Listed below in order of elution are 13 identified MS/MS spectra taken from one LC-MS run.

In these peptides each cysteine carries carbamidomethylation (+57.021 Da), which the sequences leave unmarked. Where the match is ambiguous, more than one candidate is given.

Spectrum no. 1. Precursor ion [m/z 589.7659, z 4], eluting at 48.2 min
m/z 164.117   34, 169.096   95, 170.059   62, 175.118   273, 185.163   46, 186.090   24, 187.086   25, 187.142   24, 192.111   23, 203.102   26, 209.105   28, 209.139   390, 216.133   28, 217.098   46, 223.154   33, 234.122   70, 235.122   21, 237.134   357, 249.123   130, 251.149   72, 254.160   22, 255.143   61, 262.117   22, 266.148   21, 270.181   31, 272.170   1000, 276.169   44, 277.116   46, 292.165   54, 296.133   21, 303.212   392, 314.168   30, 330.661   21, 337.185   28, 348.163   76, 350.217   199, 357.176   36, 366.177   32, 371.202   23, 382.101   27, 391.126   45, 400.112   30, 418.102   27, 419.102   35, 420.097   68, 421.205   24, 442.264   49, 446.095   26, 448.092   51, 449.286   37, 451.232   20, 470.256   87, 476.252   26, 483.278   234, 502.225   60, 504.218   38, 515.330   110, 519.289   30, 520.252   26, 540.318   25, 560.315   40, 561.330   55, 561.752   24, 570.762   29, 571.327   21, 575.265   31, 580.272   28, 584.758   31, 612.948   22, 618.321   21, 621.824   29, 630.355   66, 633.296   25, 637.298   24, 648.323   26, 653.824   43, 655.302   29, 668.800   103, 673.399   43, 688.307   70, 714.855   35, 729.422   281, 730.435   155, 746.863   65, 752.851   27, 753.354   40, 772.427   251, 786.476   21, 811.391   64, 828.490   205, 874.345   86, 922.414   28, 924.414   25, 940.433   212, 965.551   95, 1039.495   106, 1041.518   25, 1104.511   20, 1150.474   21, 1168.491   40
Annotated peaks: 175.118 y(1) +R; 272.170 y(2) +P; 502.225 y(4) +DD; 688.307 y(5) +W; 922.414 y(7) +AY; 292.165 b(2) +YK; 421.205 b(3) +E; 1168.491 b(10); 584.758 b(10)^2+; 633.296 b(11)^2+ +P; 668.800 b(12)^2+ +A; 752.851 b(14)^2+ +PA; 254.160 y(2)-H2O; 255.143 y(2)-NH3; 1104.511 b(10)-CH4SO; 266.148 PAP internal; 296.133 TGH internal; 337.185 PAPA internal; 753.354 b(14)^2+ isotope
Suggested sequence: YKEFM[Oxidation]SATGHPAPAYWDDPR at M+1 [secure]
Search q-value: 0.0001 | Measured neutral mass: 2355.034 Da (M+1 peak)

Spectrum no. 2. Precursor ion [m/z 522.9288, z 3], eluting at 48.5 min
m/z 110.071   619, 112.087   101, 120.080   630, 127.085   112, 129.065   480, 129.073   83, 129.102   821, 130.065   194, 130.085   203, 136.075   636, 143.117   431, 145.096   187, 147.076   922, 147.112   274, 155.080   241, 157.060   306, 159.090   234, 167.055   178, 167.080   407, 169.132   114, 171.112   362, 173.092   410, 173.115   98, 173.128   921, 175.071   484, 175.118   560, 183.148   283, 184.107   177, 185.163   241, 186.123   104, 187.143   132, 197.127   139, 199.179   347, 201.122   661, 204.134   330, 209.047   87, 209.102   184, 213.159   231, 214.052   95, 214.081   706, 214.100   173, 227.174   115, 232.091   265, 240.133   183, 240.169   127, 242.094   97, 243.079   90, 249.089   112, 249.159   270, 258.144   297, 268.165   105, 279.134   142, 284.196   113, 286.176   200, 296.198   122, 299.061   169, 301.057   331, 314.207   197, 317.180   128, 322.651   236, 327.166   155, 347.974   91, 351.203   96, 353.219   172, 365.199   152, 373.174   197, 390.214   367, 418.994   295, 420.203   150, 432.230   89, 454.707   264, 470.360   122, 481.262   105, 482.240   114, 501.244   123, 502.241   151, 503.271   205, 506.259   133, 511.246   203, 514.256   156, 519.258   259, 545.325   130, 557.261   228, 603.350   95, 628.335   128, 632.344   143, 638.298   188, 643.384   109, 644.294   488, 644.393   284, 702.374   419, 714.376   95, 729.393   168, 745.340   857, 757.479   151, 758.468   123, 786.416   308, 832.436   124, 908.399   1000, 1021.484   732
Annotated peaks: 175.118 y(1) +R; 420.203 y(3) +NM; 557.261 y(4) +H; 279.134 y(4)^2+; 644.294 y(5) +S; 322.651 y(5)^2+; 745.340 y(6) +T; 373.174 y(6)^2+; 908.399 y(7) +Y; 454.707 y(7)^2+; 1021.484 y(8) +L; 511.246 y(8)^2+; 175.071 b(2) +SS; 232.091 b(3) +G; 502.241 y(8)-H2O^2+; 157.060 b(2)-H2O; 214.081 b(3)-H2O; 327.166 b(4)-H2O; 147.076 a(2); 240.133 SGL-H2O internal; 258.144 SGL internal; 296.198 LSI-H2O internal; 314.207 LSI internal; 110.071 H immonium; 112.087 R-NH3 immonium; 136.075 Y immonium
Suggested sequence: SSGLSILYTSHNMR at M+1 [secure]
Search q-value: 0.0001 | Measured neutral mass: 1565.765 Da (M+1 peak)

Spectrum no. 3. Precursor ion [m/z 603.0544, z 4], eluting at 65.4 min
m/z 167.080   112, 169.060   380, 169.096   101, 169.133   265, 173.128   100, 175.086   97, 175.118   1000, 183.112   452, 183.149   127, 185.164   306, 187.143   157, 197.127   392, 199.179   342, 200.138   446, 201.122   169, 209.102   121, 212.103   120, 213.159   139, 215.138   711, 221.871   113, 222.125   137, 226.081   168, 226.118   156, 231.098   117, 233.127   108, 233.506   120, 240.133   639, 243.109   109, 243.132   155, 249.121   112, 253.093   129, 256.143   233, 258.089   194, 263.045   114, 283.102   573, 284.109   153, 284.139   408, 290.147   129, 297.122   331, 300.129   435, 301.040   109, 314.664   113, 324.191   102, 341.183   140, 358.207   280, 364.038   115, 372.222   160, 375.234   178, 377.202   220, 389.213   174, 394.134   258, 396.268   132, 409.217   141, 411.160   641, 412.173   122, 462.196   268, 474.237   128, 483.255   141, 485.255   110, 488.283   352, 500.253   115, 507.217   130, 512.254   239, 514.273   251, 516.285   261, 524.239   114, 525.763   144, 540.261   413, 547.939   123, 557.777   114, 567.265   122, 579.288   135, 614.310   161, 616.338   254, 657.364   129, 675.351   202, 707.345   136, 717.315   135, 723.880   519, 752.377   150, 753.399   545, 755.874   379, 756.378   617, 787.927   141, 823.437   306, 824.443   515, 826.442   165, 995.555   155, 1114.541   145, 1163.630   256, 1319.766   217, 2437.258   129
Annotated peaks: 175.118 y(1) +R; 290.147 y(2) +D; 389.213 y(3) +V; 488.283 y(4) +V; 616.338 y(5) +Q; 753.399 y(6) +H; 377.202 y(6)^2+; 500.253 y(8)^2+ +VM[Oxidation]; 1114.541 y(9) +D; 614.310 y(10)^2+ +L; 707.345 y(11)^2+ +W; 755.874 y(12)^2+ +P; 675.351 y(11)-CH4SO^2+; 723.880 y(12)-CH4SO^2+; 169.060 b(2)-H2O; 283.102 b(3)-H2O; 411.160 b(4)-H2O; 524.239 b(5)-H2O; 300.129 GNQ internal; 756.378 y(12)^2+ isotope
Suggested sequence: EGNQLVEKPWLDVM[Oxidation]HQVVDR at M+1 [secure]
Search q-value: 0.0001 | Measured neutral mass: 2408.188 Da (M+1 peak)

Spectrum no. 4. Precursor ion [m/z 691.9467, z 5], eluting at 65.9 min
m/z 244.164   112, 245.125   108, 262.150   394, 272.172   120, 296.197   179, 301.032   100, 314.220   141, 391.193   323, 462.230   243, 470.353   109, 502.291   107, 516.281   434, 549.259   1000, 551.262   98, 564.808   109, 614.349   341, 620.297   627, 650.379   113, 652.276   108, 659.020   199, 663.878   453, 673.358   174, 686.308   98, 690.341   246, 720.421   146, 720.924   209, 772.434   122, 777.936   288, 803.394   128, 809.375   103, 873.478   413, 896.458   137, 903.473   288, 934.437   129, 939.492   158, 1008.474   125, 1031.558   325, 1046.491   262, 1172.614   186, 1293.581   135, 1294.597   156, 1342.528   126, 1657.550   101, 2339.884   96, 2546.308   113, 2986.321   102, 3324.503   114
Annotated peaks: 262.150 y(2) +SR; 391.193 y(3) +E; 462.230 y(4) +A; 549.259 y(5) +S; 620.297 y(6) +A; 934.437 y(9) +AGW; 1293.581 y(12) +PFD; 314.220 b(3) +KGK; 1031.558 b(10); 516.281 b(10)^2+; 564.808 b(11)^2+ +P; 614.349 b(12)^2+ +V; 663.878 b(13)^2+ +V; 720.421 b(14)^2+ +I; 777.936 b(15)^2+ +D; 245.125 y(2)-NH3; 296.197 PVV internal; 720.924 b(14)^2+ isotope
Suggested sequence: KGKPIPSDHAPVVIDLDSPGHPFDAGWASAESR at M+2 [probable]
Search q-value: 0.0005 | Measured neutral mass: 3454.697 Da (M+2 peak)

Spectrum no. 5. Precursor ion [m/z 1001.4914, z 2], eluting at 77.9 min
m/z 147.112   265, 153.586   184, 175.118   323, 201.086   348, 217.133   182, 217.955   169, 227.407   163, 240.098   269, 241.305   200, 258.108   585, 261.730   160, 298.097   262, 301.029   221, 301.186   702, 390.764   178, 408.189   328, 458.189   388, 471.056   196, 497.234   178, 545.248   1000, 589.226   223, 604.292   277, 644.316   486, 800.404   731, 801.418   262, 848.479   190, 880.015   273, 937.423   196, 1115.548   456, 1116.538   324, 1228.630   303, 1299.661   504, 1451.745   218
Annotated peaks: 147.112 y(1) +K; 408.189 y(3) +CT; 545.248 y(4) +H; 644.316 y(5) +V; 800.404 y(7) +GV; 1115.548 y(10) +LSD; 1228.630 y(11) +L; 1299.661 y(12) +A; 201.086 b(2) +AE; 458.189 b(4) +QE; 589.226 b(5) +M; 240.098 EQ-H2O internal; 258.108 EQ internal; 298.097 HC internal
Suggested sequence: AEQEMLALLSDGVVHCTK at M+1 [secure]
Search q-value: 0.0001 | Measured neutral mass: 2000.968 Da (M+1 peak)

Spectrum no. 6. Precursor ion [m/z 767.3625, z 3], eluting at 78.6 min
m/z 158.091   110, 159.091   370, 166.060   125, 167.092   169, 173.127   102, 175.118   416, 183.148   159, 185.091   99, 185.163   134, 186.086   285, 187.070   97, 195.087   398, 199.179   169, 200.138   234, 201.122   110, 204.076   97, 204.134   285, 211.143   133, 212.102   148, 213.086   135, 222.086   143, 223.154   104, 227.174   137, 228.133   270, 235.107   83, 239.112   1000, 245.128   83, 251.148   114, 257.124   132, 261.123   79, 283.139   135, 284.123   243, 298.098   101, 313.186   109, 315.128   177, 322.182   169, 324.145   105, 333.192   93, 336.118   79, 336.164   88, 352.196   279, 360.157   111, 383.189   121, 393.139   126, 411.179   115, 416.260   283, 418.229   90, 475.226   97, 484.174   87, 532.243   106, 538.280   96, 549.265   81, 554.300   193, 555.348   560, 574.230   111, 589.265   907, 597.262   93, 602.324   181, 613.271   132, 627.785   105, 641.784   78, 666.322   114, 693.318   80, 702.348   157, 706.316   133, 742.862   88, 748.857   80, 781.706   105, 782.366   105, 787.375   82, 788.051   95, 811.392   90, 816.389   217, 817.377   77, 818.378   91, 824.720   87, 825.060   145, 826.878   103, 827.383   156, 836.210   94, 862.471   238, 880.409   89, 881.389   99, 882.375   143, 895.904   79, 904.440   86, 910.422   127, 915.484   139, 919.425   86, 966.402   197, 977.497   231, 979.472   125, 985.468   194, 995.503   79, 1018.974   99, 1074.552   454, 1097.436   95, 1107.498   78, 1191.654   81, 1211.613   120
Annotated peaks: 175.118 y(1) +R; 416.260 y(3) +QL; 602.324 y(5) +AD; 862.471 y(7) +FL; 977.497 y(8) +D; 1074.552 y(9) +P; 1211.613 y(10) +H; 742.862 y(12)^2+ +CI; 811.392 y(13)^2+ +H; 904.440 y(14)^2+ +W; 336.118 b(3) +YGD; 393.139 b(4) +G; 158.091 y(1)-NH3; 159.091 W immonium
Suggested sequence: YGDGVWHCIHPDFLADQLR at M+1 [secure]
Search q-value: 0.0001 | Measured neutral mass: 2299.066 Da (M+1 peak)

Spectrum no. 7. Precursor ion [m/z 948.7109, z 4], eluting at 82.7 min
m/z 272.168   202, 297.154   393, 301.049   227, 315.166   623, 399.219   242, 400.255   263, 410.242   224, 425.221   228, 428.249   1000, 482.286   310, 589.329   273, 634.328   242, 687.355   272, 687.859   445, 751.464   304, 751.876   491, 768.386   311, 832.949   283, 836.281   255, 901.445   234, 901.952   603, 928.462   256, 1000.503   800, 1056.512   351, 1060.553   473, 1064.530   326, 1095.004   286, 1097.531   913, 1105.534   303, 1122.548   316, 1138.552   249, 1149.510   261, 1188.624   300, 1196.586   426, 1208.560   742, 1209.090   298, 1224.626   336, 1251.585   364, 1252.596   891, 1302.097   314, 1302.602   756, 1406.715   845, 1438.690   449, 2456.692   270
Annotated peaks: 687.355 y(11)^2+; 751.876 y(12)^2+ +E; 901.445 y(15)^2+ +ALD; 1000.503 y(17)^2+ +TP; 1064.530 y(18)^2+ +Q; 1251.585 y(22)^2+; 1302.097 y(23)^2+ +T; 589.329 b(5); 1060.553 b(9); 1188.624 b(10) +Q; 687.859 y(11)^2+ isotope; 901.952 y(15)^2+ isotope; 1302.602 y(23)^2+ isotope
Suggested sequence: KIEAFTQELQTSGDDQTPALDELRPTVCACLQR at M+1 [probable]
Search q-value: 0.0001 | Measured neutral mass: 3790.814 Da (M+1 peak)

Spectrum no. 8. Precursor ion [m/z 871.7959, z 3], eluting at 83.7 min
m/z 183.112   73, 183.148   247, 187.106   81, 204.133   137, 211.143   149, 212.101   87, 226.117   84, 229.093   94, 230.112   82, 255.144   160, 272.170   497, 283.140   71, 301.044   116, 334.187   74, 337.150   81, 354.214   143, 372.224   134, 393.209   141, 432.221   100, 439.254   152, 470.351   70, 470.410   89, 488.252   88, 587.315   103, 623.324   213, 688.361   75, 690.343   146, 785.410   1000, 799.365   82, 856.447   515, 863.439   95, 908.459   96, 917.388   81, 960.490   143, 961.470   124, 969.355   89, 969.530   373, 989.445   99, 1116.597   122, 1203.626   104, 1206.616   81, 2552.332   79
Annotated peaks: 272.170 y(2) +PR; 587.315 y(5) +VSE; 688.361 y(6) +T; 785.410 y(7) +P; 393.209 y(7)^2+; 856.447 y(8) +A; 969.530 y(9) +L; 1116.597 y(10) +F; 1203.626 y(11) +S; 372.224 b(4); 255.144 b(3)-H2O; 354.214 b(4)-H2O; 183.148 PL-CO internal; 187.106 VS internal; 211.143 PL internal; 229.093 NN internal; 439.254 PLLD internal
Suggested sequence: GSKVPLLDVNNAEASFLAPTVSEPR at M+2 [probable]
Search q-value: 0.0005 | Measured neutral mass: 2612.366 Da (M+2 peak)

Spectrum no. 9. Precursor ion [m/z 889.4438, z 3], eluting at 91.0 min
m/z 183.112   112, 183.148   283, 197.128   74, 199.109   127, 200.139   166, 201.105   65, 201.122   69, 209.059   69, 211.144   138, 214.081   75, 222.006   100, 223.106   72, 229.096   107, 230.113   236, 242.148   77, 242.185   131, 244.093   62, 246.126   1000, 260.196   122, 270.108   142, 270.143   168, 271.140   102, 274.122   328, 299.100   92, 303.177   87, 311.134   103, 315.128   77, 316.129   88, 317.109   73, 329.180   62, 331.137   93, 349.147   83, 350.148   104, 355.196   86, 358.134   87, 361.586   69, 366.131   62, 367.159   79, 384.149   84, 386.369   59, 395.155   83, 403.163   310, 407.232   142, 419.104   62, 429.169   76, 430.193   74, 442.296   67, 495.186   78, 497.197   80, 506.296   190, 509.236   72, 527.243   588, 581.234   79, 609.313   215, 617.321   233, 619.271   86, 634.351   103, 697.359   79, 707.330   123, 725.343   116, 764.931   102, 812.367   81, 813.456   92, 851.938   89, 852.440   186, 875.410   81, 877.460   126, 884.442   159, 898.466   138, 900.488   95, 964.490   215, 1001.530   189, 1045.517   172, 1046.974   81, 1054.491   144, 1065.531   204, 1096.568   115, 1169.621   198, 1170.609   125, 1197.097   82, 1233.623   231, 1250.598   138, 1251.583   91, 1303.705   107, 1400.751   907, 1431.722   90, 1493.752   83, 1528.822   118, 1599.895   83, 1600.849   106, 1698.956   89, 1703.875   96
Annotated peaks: 1303.705 y(11); 1400.751 y(12) +P; 764.931 y(13)^2+ +K; 1599.895 y(14) +A; 1698.956 y(15) +V; 1096.568 y(20)^2+; 274.122 b(2) +CL; 403.163 b(3) +E; 246.126 a(2); 366.131 SDY internal
Suggested sequence: CLEAGASDYVAKPVNTEQLLSMLR at M+1 [probable]
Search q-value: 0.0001 | Measured neutral mass: 2665.310 Da (M+1 peak)

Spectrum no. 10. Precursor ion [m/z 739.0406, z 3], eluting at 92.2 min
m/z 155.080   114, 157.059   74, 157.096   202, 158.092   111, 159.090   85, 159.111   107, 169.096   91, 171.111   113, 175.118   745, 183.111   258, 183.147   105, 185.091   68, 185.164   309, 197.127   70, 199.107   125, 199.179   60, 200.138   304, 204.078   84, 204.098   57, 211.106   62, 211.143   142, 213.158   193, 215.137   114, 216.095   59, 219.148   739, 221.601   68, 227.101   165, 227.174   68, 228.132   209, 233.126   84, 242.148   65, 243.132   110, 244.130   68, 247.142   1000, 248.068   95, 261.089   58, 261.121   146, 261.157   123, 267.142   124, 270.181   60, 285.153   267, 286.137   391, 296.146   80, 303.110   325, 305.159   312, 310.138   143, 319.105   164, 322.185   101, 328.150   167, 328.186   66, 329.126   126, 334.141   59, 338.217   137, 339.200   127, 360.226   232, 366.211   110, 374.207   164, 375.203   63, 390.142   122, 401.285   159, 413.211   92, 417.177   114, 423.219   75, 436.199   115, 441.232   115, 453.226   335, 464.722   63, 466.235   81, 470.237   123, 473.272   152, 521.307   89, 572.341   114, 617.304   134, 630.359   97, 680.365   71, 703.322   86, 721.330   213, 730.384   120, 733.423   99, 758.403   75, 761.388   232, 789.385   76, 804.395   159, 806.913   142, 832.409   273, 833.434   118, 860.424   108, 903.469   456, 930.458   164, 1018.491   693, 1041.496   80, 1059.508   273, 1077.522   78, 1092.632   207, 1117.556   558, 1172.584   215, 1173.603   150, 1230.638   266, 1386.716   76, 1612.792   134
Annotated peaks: 413.211 y(3) +HEK; 470.237 y(4) +G; 617.304 y(5) +F; 730.384 y(6) +L; 930.458 y(8) +AE; 1059.508 y(9) +E; 1172.584 y(10) +L; 1386.716 y(12) +TL; 1612.792 y(14) +PE; 806.913 y(14)^2+; 1041.496 y(9)-H2O; 169.096 b(2)-H2O; 329.126 b(3)-H2O; 159.111 a(2)
Suggested sequence: VSCAALPETLLEAELFGHEK at M+1 [probable]
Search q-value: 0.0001 | Measured neutral mass: 2214.100 Da (M+1 peak)

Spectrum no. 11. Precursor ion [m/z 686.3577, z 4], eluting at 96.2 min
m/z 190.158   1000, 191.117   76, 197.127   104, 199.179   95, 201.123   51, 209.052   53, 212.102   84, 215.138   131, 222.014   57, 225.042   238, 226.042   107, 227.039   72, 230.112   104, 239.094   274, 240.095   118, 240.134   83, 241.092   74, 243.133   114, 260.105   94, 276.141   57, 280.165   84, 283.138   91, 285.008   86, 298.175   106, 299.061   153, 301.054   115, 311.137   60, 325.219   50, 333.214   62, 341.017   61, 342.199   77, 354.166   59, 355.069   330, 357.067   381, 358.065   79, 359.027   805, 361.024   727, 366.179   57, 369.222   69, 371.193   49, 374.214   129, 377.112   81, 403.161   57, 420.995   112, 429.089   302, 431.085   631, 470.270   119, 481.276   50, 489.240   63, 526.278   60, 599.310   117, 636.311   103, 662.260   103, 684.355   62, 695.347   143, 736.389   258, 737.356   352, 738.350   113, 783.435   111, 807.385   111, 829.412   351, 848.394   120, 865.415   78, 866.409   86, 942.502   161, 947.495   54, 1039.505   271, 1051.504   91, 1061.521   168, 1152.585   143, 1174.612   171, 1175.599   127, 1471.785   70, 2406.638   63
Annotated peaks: 333.214 y(3) +SVK; 470.270 y(4) +H; 599.310 y(5) +E; 783.435 y(7) +AL; 1061.521 y(9) +DY; 1174.612 y(10) +L; 1471.785 y(13) +PSL; 736.389 y(13)^2+; 829.412 b(9); 942.502 b(10) +L; 684.355 b(15)^2+; 240.134 b(3)-NH3
Suggested sequence: KAGPEAFAGLEAGAPSLLDYALEHSVK at M+1 [probable]
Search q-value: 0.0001 | Measured neutral mass: 2741.402 Da (M+1 peak)

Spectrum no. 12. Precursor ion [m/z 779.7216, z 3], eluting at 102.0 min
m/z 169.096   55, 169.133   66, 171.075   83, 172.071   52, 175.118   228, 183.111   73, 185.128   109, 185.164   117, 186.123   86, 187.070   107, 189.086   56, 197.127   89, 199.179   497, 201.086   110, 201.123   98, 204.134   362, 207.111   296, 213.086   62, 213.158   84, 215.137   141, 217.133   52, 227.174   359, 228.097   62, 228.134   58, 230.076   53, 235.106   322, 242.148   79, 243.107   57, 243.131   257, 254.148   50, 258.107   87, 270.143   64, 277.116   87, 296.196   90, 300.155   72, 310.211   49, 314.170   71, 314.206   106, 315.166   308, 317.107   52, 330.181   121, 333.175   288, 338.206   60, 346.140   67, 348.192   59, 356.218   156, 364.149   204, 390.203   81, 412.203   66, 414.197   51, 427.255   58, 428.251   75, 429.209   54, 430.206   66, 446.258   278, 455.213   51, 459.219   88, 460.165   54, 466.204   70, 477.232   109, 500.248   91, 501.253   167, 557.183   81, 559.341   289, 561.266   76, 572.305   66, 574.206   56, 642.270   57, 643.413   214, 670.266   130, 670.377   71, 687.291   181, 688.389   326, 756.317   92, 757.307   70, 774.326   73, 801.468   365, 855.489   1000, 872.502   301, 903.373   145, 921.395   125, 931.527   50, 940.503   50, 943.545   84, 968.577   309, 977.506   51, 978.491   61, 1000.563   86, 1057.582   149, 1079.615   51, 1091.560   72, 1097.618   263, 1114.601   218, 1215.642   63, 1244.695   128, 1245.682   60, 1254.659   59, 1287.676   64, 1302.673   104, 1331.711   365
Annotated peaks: 204.134 y(2) +GK; 333.175 y(3) +E; 446.258 y(4) +L; 559.341 y(5) +L; 688.389 y(6) +E; 801.468 y(7) +L; 872.502 y(8) +A; 943.545 y(9) +A; 1000.563 y(10) +G; 1057.582 y(11) +G; 1114.601 y(12) +G; 1215.642 y(13) +T; 1302.673 y(14) +S; 258.107 b(3) +AGE; 460.165 b(5) +SD; 574.206 b(6) +N; 687.291 b(7) +I; 774.326 b(8) +S; 921.395 b(9) +F; 186.123 y(2)-H2O; 315.166 y(3)-H2O; 428.251 y(4)-H2O; 670.377 y(6)-H2O; 855.489 y(8)-NH3; 557.183 b(6)-NH3; 670.266 b(7)-NH3; 756.317 b(8)-H2O; 903.373 b(9)-H2O; 171.075 ST-H2O internal; 172.071 GGG internal; 183.111 IS-H2O internal; 185.128 AL internal; 187.070 GE internal; 189.086 ST internal; 199.179 LL-CO internal; 201.123 IS internal; 207.111 SF-CO internal; 215.137 LE-CO internal; 227.174 LL internal; 228.134 NI internal; 230.076 DN internal; 235.106 SF internal; 243.107 GGGA internal; 243.131 LE internal; 300.155 LEG internal; 314.170 ALE internal; 317.107 SDN internal; 330.181 ISF-H2O internal; 338.206 LEL-H2O internal; 348.192 ISF internal; 356.218 LEL internal; 427.255 ALEL internal
Suggested sequence: AGESDNISFISTGGGAALELLEGK at M+1 [secure]
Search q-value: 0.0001 | Measured neutral mass: 2336.143 Da (M+1 peak)

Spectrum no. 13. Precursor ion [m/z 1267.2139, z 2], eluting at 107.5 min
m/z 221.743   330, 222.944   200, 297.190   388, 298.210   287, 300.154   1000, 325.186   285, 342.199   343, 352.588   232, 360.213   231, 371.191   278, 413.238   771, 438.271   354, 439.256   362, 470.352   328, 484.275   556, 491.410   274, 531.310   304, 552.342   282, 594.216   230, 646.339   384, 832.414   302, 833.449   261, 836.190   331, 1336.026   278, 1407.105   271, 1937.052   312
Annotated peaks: 531.310 y(5); 646.339 y(6) +N[Deamidated]; 832.414 y(7) +W; 1937.052 y(18); 300.154 b(3) +ALD; 413.238 b(4) +L; 298.210 LLA internal; 325.186 PAGV internal; 342.199 LDL internal; 438.271 PAGVI internal
Suggested sequence: ALDLLAPAGVILIDNVLWN[Deamidated]GDVLK [probable]
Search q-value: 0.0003 | Measured neutral mass: 2532.413 Da

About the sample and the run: The analysed material came from Nitrospira moscoviensis. Experimental condition: run type: fraction series; strain: M-1; genome: NZ_CP011801.1; material: cells; medium: NOB mineral salts medium with nitrite; setting: membrane bioreactor, steady state; extract: soluble protein fraction, high pH reversed-phase fractionated; fraction: high pH fraction 6. Digestion protease: trypsin. Instrument used: Q Exactive.